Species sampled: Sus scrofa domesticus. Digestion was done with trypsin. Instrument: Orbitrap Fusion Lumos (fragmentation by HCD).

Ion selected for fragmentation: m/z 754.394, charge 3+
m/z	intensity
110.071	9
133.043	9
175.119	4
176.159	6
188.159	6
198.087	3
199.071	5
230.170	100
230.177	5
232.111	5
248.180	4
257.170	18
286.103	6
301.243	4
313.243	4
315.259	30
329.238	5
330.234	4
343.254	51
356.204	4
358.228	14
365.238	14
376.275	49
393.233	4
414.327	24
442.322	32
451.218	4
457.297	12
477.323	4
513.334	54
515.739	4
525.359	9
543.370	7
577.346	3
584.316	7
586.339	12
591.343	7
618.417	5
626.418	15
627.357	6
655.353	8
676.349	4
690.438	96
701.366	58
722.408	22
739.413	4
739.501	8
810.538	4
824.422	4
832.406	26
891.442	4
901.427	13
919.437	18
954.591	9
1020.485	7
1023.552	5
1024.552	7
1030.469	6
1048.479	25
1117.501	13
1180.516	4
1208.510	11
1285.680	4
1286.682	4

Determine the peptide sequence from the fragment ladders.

With m/z 754.394 and charge 3+, the precursor has a neutral mass of 2260.160 Da.

y ladder as read from the C-terminus, with water plus a proton (19.018) as the base:
y1 376.275: +357.257 = K(+229.16)
y2 513.334: +137.059 = H
y3 626.418: +113.084 = L/I
y4 739.501: +113.083 = L/I
y5 810.538: +71.037 = A
y7 954.591: +144.053 = a gap (could be G + S, in either order)
From the last y ion to the intact peptide (MH+): 1306.58 = residues left unassigned

The b ladder begins at 1.007 (a proton) and is read from the N-terminus:
b1 358.228: +357.221 = Q with the terminal +229.16
b2 457.297: +99.069 = V
b3 586.339: +129.042 = E
b4 701.366: +115.027 = D
b5 832.406: +131.040 = M
b6 919.437: +87.031 = S
b7 1048.479: +129.042 = E
b8 1208.510: +160.031 = C(+57.02)

b 1208.510 plus y 954.591 differs from the neutral mass plus two protons by 99.07 = V

Together the steps give (tmt)-QVEDMSEC(cam)V[gap 144.053]ALLHK(tmt), with each open stretch written as its mass. L = Leu or Ile.

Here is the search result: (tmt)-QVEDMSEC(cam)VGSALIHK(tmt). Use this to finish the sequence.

144.053: GS, 144.053 by calculation
Total: 2260.160 Da calculated, 2260.160 Da from the precursor.

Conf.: 99%
Peak identities:
imm. H: 110.071
imm. C(cam): 133.043
tag ion: 230.170
y2++: 257.170
a1: 330.234
b1: 358.228
y1: 376.275
b2: 457.297
y2: 513.334
b3: 586.339
y3: 626.418
b4: 701.366
y4: 739.501
y5: 810.538
b5: 832.406
a6: 891.442
b6-H2O: 901.427
b6: 919.437
y7: 954.591
a7: 1020.485
b7-H2O: 1030.469
b7: 1048.479
a8: 1180.516
b8: 1208.510